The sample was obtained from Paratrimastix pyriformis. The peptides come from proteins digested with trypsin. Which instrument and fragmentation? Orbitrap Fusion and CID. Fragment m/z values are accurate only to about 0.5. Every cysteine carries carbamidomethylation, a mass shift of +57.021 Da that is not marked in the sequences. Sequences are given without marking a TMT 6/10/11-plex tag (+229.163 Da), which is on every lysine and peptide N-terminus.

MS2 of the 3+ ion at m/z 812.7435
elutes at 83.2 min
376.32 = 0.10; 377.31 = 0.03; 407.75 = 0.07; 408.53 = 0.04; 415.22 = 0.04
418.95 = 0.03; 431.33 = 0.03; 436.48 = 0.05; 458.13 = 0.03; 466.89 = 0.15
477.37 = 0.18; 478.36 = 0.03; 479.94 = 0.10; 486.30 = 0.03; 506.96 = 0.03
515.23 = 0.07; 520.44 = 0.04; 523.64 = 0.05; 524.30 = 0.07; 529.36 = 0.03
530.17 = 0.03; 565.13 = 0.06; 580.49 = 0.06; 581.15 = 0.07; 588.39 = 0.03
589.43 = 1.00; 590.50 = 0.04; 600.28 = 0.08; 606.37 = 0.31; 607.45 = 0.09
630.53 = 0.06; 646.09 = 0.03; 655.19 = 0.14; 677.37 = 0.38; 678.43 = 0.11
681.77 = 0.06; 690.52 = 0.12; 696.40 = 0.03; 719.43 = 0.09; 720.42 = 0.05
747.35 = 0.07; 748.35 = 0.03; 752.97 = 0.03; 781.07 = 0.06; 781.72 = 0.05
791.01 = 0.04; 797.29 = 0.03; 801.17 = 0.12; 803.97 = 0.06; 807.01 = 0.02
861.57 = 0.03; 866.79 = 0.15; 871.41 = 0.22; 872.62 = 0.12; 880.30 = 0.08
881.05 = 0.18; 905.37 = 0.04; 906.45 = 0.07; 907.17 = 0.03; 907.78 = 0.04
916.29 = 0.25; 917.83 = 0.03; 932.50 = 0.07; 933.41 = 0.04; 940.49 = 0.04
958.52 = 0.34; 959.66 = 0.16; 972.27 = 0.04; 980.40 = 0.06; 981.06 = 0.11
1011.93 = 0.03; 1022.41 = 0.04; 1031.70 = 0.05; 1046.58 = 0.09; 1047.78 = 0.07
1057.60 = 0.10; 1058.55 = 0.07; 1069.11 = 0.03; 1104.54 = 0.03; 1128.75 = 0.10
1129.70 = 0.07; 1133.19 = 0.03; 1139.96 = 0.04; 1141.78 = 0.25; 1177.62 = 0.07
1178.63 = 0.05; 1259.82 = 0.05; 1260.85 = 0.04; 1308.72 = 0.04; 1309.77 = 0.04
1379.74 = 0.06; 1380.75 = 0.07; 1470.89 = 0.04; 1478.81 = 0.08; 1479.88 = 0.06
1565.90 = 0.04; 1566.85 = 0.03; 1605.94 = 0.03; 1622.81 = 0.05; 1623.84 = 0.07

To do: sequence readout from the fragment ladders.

The precursor sits at m/z 812.7435 with charge 3+, so the neutral mass is 2435.209 Da.

y ladder as read from the C-terminus, with water plus a proton (19.018) as the base:
y1 376.32: +357.30 = K(+229.16)
y2 477.37: +101.05 = T
y3 606.37: +129.00 = E
y4 677.37: +71.00 = A
y6 871.41: +194.04 = a gap, perhaps G + H, or P + P
y7 958.52: +87.11 = S
y8 1057.60: +99.08 = V
y9 1128.75: +71.15 = A
y10 1259.82: +131.07 = M
End of the y ladder to MH+: 1176.40 = an unread stretch

b-ion series, N-terminus onward, starting at 1.007 (a proton):
b2 415.22: +414.21 = a gap, perhaps A + N, or G + Q, after taking off the terminal +229.16
b3 486.30: +71.08 = A
b4 600.28: +113.98 = N
b5 747.35: +147.07 = F
b6 861.57: +114.22 = N
b7 932.50: +70.93 = A
b8 1046.58: +114.08 = N
b9 1177.62: +131.04 = M
b10 1308.72: +131.10 = M
b11 1379.74: +71.02 = A
b12 1478.81: +99.07 = V
b13 1565.90: +87.09 = S
b14 1622.81: +56.91 = G

The complement of y 677.37 lies 137.04 from b 1622.81: H

These singly charged ions give only part of the sequence: [414.21 Da]ANFNANMMAVSGHAETK.

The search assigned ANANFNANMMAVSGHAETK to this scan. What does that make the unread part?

414.21: (+229.16)-AN, 414.243 by calculation
Whole peptide: calculated 2435.209 Da, measured 2435.209.

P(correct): 99%
Matched peaks: 376.32 -> y1, 477.37 -> y2, 606.37 -> y3, 677.37 -> y4, 871.41 -> y6, 958.52 -> y7, 479.94 -> y7^2+, 1057.60 -> y8, 1128.75 -> y9, 1259.82 -> y10, 630.53 -> y10^2+, 752.97 -> y12^2+, 415.22 -> b2, 486.30 -> b3, 600.28 -> b4, 747.35 -> b5, 861.57 -> b6, 932.50 -> b7, 466.89 -> b7^2+, 1046.58 -> b8, 1177.62 -> b9, 589.43 -> b9^2+, 1308.72 -> b10, 655.19 -> b10^2+, 1379.74 -> b11, 690.52 -> b11^2+, 1478.81 -> b12, 1565.90 -> b13, 1622.81 -> b14, 880.30 -> b15^2+, 916.29 -> b16^2+, 588.39 -> y3-18, 940.49 -> y7-18, 719.43 -> a5, 377.31 -> y1 iso1, 478.36 -> y2 iso1, 607.45 -> y3 iso1, 678.43 -> y4 iso1, 748.35 -> b5 iso1, 933.41 -> b7 iso1, 959.66 -> y7 iso1, 1047.78 -> b8 iso1, 1058.55 -> y8 iso1, 1129.70 -> y9 iso1, 1178.63 -> b9 iso1, 1260.85 -> y10 iso1, 1479.88 -> b12 iso1, 1566.85 -> b13 iso1